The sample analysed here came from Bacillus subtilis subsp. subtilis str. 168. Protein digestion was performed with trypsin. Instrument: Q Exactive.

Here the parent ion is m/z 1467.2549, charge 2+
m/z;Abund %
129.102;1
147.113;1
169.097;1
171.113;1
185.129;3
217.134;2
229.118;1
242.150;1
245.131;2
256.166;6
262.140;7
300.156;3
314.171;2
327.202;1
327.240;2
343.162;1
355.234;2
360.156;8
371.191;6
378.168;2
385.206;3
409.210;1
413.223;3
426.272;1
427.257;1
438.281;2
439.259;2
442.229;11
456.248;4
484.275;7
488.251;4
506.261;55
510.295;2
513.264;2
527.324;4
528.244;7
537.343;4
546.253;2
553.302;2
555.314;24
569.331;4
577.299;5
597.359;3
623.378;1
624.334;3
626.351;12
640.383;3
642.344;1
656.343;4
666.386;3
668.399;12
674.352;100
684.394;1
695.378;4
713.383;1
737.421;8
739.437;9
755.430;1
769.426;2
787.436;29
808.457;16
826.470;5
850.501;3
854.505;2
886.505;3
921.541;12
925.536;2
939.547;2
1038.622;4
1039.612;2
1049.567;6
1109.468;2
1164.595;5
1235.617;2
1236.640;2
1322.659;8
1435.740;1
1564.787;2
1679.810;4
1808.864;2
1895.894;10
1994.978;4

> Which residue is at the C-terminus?
Lysine, K.

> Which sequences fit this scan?
IAAVEAIASLVSEDELSADYVIPAPFDK
Probability: 99%

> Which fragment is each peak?
129.102 is y1-H2O, 147.113 is y1, 169.097 is PA internal, 171.113 is AV internal, 185.129 is b2, 217.134 is PF-CO internal, 229.118 is VE internal, 242.150 is AAV internal, 245.131 is PF internal, 256.166 is b3, 262.140 is y2, 300.156 is AVE internal, 314.171 is EAI internal, 327.240 is a4, 355.234 is b4, 360.156 is PFD internal, 371.191 is AAVE internal, 378.168 is DYV internal, 385.206 is EAIA internal, 409.210 is y3, 484.275 is b5, 488.251 is y4-H2O, 506.261 is y4, 528.244 is PAPFD internal, 555.314 is b6, 577.299 is y5, 656.343 is y6-H2O, 668.399 is b7, 674.352 is y6, 739.437 is b8, 769.426 is y7-H2O, 787.436 is y7, 808.457 is b9-H2O, 826.470 is b9, 886.505 is y8, 921.541 is b10-H2O, 939.547 is b10, 1038.622 is b11, 1049.567 is y9, 1164.595 is y10, 1322.659 is y12, 1435.740 is y13, 1564.787 is y14, 1679.810 is y15, 1808.864 is y16, 1895.894 is y17, 1994.978 is y18

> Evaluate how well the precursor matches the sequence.
Taking 1467.2551 as the calculated m/z, the error equals -0.2 ppm.

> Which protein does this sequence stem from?
Bifunctional malic/malolactic enzyme (ytsJ, O34962), residues 342 to 369.

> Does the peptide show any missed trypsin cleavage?
No site was missed.

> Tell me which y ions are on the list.
y1, y2, y3, y4, y5, y6, y7, y8, y9, y10, y12, y13, y14, y15, y16, y17 and y18.